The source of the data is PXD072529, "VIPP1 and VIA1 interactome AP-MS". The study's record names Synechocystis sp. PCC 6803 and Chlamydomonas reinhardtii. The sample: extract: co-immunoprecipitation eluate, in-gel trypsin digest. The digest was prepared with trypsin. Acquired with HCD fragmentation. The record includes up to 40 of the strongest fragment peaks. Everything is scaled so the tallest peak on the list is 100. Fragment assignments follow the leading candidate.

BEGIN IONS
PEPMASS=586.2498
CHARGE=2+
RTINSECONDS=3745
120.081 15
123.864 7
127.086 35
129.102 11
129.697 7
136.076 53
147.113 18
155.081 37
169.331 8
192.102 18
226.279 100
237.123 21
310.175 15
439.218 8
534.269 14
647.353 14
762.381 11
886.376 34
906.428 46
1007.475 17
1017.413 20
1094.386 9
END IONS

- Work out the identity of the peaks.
  147.113 y1 +K | 310.175 y2 +Y | 439.218 y3 +E | 886.376 y6 +TC[+57.0215]W | 1017.413 y7 +M | 155.081 b2 +GP | 129.102 y1-H2O | 127.086 a2 | 136.076 immonium Y

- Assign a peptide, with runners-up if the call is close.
  GPMTC[+57.0215]WEYK
Confidence in the match: 0.99
Alternative assignments: none found